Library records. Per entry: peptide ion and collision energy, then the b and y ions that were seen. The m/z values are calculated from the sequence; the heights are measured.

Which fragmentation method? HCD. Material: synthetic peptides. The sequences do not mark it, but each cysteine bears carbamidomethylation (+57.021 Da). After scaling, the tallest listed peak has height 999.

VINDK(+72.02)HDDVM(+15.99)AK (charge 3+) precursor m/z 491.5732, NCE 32
<pre>
147.113 ... 243 <y1>
213.160 ... 443 <b2>
218.150 ... 175 <y2>
327.203 ... 15 <b3>
365.185 ... 69 <y3>
390.206 ... 3 <b6++>
416.187 ... 140 <y7++>
442.230 ... 20 <b4>
464.254 ... 191 <y4>
505.233 ... 17 <b8++>
516.245 ... 329 <y8++>
554.767 ... 12 <b9++>
573.758 ... 196 <y9++>
579.281 ... 105 <y5>
628.285 ... 14 <b10++>
630.780 ... 999 <y10++>
687.322 ... 609 <y11++>
694.308 ... 207 <y6>
831.367 ... 260 <y7>
894.432 ... 4 <b7>
1009.458 ... 24 <b8>
1031.483 ... 30 <y8>
1146.510 ... 71 <y9>
1260.552 ... 4 <y10>
</pre>

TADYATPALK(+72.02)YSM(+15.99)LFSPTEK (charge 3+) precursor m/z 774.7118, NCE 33
<pre>
147.113 ... 189 <y1>
173.092 ... 117 <b2>
288.119 ... 236 <b3>
451.182 ... 500 <b4>
522.219 ... 228 <b5>
720.320 ... 298 <b7>
751.348 ... 108 <b13++>
904.441 ... 842 <b9>
1104.557 ... 502 <b10>
1267.620 ... 999 <b11>
</pre>

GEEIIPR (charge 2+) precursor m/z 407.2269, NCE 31
<pre>
175.119 ... 360 <y1>
187.071 ... 806 <b2>
249.674 ... 8 <y4++>
272.172 ... 937 <y2>
314.195 ... 6 <y5++>
316.114 ... 270 <b3>
385.256 ... 551 <y3>
429.198 ... 52 <b4>
498.340 ... 702 <y4>
542.282 ... 12 <b5>
627.382 ... 999 <y5>
639.335 ... 71 <b6>
</pre>

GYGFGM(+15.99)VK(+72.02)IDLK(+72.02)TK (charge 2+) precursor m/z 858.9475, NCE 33
<pre>
147.113 ... 361 <y1>
221.092 ... 511 <b2>
248.160 ... 536 <y2>
278.114 ... 563 <b3>
425.182 ... 43 <b4>
448.277 ... 538 <y3>
561.361 ... 495 <y4>
618.349 ... 100 <y9++>
629.239 ... 71 <b6>
676.388 ... 893 <y5>
728.307 ... 58 <b7>
789.472 ... 732 <y6>
989.588 ... 999 <y7>
1041.507 ... 51 <b9>
1088.656 ... 522 <y8>
1292.713 ... 283 <y10>
</pre>

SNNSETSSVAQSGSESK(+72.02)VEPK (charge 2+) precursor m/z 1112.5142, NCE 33
<pre>
202.082 ... 343 <b2>
244.166 ... 485 <y2>
316.125 ... 133 <b3>
373.208 ... 298 <y3>
403.157 ... 218 <b4>
472.277 ... 177 <y4>
759.425 ... 269 <y6>
1032.521 ... 414 <y9>
1119.553 ... 389 <y10>
1247.611 ... 291 <y11>
1318.649 ... 999 <y12>
1692.829 ... 161 <y16>
</pre>

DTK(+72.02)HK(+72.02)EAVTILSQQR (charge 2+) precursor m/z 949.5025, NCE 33
<pre>
175.119 ... 446 <y1>
303.178 ... 85 <y2>
417.198 ... 108 <b3>
431.236 ... 77 <y3>
518.268 ... 279 <y4>
527.264 ... 66 <b8++>
554.257 ... 309 <b4>
631.352 ... 290 <y5>
741.407 ... 412 <y12++>
744.436 ... 170 <y6>
754.373 ... 377 <b5>
841.465 ... 175 <y13++>
845.484 ... 531 <y7>
883.416 ... 237 <b6>
944.552 ... 336 <y8>
954.453 ... 231 <b7>
1015.589 ... 722 <y9>
1053.521 ... 204 <b8>
1144.632 ... 999 <y10>
1154.569 ... 63 <b9>
1344.748 ... 925 <y11>
1380.737 ... 57 <b11>
1481.807 ... 342 <y12>
</pre>

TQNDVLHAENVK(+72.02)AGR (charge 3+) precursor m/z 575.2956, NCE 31
<pre>
175.119 ... 647 <y1>
230.114 ... 999 <b2>
232.140 ... 99 <y2>
252.150 ... 16 <y4++>
303.178 ... 214 <y3>
344.156 ... 91 <b3>
404.701 ... 58 <b7++>
423.227 ... 19 <y7++>
440.220 ... 126 <b8++>
503.294 ... 363 <y4>
527.275 ... 321 <y9++>
583.817 ... 110 <y10++>
602.362 ... 27 <y5>
611.297 ... 18 <b11++>
690.865 ... 50 <y12++>
711.355 ... 310 <b12++>
716.405 ... 295 <y6>
747.887 ... 212 <y13++>
775.384 ... 50 <b14++>
845.448 ... 122 <y7>
879.432 ... 36 <b8>
916.485 ... 311 <y8>
1053.544 ... 331 <y9>
1166.628 ... 58 <y10>
1221.586 ... 30 <b11>
</pre>

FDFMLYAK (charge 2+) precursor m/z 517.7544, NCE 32
<pre>
147.113 ... 599 <y1>
218.150 ... 636 <y2>
263.103 ... 969 <b2>
381.213 ... 692 <y3>
410.171 ... 109 <b3>
494.297 ... 522 <y4>
625.338 ... 464 <y5>
772.406 ... 999 <y6>
887.433 ... 531 <y7>
</pre>

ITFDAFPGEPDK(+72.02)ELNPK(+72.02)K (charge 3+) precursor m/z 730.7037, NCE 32
<pre>
147.113 ... 718 <y1>
215.139 ... 214 <b2>
336.208 ... 14 <y5++>
347.229 ... 218 <y2>
444.282 ... 999 <y3>
477.234 ... 111 <b4>
548.271 ... 172 <b5>
558.325 ... 421 <y4>
606.827 ... 682 <y9++>
671.409 ... 467 <y5>
695.340 ... 310 <b6>
748.386 ... 565 <y12++>
792.393 ... 72 <b7>
800.451 ... 303 <y6>
849.414 ... 60 <b8>
978.457 ... 13 <b9>
988.486 ... 7 <y16++>
1000.567 ... 112 <y7>
1022.499 ... 11 <b17++>
1190.536 ... 53 <b11>
1212.647 ... 339 <y9>
1341.690 ... 30 <y10>
1398.711 ... 61 <y11>
1495.764 ... 81 <y12>
</pre>

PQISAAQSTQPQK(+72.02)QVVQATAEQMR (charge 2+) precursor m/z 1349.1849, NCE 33
<pre>
175.119 ... 144 <y1>
226.119 ... 665 <b2>
339.203 ... 387 <b3>
426.235 ... 259 <b4>
434.218 ... 120 <y3>
497.272 ... 153 <b5>
563.261 ... 90 <y4>
568.309 ... 213 <b6>
634.298 ... 134 <y5>
696.367 ... 90 <b7>
735.345 ... 179 <y6>
783.400 ... 110 <b8>
806.383 ... 289 <y7>
843.436 ... 51 <y14++>
884.447 ... 52 <b9>
934.441 ... 455 <y8>
1012.506 ... 187 <b10>
1033.510 ... 386 <y9>
1132.578 ... 270 <y10>
1132.579 ... 270 <b21++>
1260.636 ... 277 <y11>
1460.753 ... 194 <y12>
1685.864 ... 999 <y14>
1813.922 ... 120 <y15>
1914.970 ... 122 <y16>
</pre>

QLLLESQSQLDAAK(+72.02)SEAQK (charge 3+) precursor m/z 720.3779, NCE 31
<pre>
138.089 ... 9 <y2++>
147.113 ... 346 <y1>
242.150 ... 424 <b2>
275.171 ... 106 <y2>
346.208 ... 383 <y3>
355.234 ... 327 <b3>
381.703 ... 165 <y6++>
417.222 ... 150 <y7++>
452.740 ... 58 <y8++>
468.318 ... 152 <b4>
475.251 ... 218 <y4>
562.283 ... 866 <y5>
566.796 ... 10 <y10++>
597.361 ... 355 <b5>
684.393 ... 182 <b6>
762.399 ... 796 <y6>
781.886 ... 10 <y14++>
799.425 ... 15 <b14++>
812.451 ... 115 <b7>
833.436 ... 609 <y7>
899.483 ... 95 <b8>
904.473 ... 397 <y8>
1019.500 ... 999 <y9>
1027.542 ... 164 <b9>
1132.584 ... 353 <y10>
1140.626 ... 33 <b10>
1255.653 ... 23 <b11>
1260.643 ... 24 <y11>
1326.690 ... 26 <b12>
1347.675 ... 28 <y12>
1397.727 ... 49 <b13>
</pre>

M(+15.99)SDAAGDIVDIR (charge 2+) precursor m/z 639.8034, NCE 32
<pre>
175.119 ... 364 <y1>
235.075 ... 508 <b2>
288.203 ... 999 <y2>
350.102 ... 333 <b3>
394.219 ... 5 <y7++>
403.230 ... 105 <y3>
421.139 ... 200 <b4>
492.176 ... 97 <b5>
502.298 ... 190 <y4>
566.286 ... 17 <y11++>
615.382 ... 288 <y5>
664.224 ... 38 <b7>
730.409 ... 179 <y6>
777.308 ... 13 <b8>
787.431 ... 786 <y7>
858.468 ... 464 <y8>
929.505 ... 263 <y9>
991.404 ... 3 <b10>
1044.532 ... 171 <y10>
1104.488 ... 33 <b11>
1131.564 ... 87 <y11>
</pre>